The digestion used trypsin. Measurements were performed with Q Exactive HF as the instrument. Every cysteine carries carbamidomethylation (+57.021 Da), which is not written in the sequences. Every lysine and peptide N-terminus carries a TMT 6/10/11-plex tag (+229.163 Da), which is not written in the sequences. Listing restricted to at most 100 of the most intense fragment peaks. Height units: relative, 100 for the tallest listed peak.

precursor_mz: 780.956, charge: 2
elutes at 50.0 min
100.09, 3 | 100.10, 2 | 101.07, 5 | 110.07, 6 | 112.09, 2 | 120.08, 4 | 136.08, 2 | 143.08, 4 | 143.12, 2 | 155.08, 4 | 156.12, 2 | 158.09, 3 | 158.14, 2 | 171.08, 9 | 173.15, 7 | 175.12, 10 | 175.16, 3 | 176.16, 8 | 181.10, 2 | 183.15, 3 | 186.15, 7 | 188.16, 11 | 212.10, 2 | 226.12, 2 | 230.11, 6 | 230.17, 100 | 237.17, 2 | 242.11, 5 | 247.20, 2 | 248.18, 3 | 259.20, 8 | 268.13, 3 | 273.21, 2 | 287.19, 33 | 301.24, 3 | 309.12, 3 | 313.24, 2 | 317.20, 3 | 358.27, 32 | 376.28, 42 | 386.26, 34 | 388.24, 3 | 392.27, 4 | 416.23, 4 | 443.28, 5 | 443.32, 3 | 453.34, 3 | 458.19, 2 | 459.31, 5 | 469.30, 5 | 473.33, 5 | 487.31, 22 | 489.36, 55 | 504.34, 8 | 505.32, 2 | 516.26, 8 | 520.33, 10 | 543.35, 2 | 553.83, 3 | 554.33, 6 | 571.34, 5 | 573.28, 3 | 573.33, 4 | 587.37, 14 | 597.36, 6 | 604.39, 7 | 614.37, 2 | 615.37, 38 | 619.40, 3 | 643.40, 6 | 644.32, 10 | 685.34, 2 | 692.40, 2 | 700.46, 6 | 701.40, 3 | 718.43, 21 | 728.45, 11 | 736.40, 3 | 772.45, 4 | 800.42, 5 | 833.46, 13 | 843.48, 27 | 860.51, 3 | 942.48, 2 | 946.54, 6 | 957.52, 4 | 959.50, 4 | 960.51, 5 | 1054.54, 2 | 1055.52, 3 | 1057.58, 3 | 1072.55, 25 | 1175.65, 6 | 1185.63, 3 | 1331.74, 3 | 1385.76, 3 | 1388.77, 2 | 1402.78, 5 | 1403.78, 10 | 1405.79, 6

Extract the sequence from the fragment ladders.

Precursor record: m/z 780.956 | charge 2+ | neutral mass 1559.897 Da.

Take water plus a proton (19.018) as the start and read the y series from the C-terminus:
y1 376.28: +357.26 = K(+229.16)
y2 489.36: +113.08 = L/I
y3 604.39: +115.03 = D
y4 718.43: +114.04 = N
y5 833.46: +115.03 = D
y6 946.54: +113.08 = L/I
y8 1175.65: +229.11 = a gap consistent with Q + T
What is left from the last y ion to MH+: 385.25 = a gap consistent with R, or G + V, after taking off the terminal +229.16

With a proton (1.007) as the starting point, the b ladder from the N-terminus reads:
b1 287.19: +286.18 = G with the terminal +229.16
b2 386.26: +99.07 = V
b3 487.31: +101.05 = T
b4 615.37: +128.06 = Q
b5 728.45: +113.08 = L/I
b6 843.48: +115.03 = D
b7 957.52: +114.04 = N
b8 1072.55: +115.03 = D
b9 1185.63: +113.08 = L/I
The gap from the last b ion to the whole peptide (MH+, less water) is 357.26, which corresponds to K(+229.16)

The matched sequence, GVTQIDNDLK, has a theoretical mass of 1559.892 Da. These steps cannot tell L from I.

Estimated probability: 99%
Interpreted peaks:
ion	m/z
whole tag	230.17
y2+	489.36
y1+	376.28
b4+	615.37
b2+	386.26
b1+	287.19
a2+	358.27
b6+	843.48
b8+	1072.55
b3+	487.31
y4+	718.43
a4+	587.37
y5+	833.46
b5+	728.45
a1+	259.20
y3+	604.39
y6+	946.54
b4-H2O+	597.36
y8+	1175.65
int TQ	230.11
a5+	700.46
a3+	459.31
imm(Q)	101.07
b3-H2O+	469.30
b7+	957.52
precursor-NH3++	772.45
b9+	1185.63
y7-NH3+	1057.58
b8-NH3+	1055.52
y4-NH3+	701.40
int TQ-H2O	212.10
int IDND	458.19
b8-H2O+	1054.54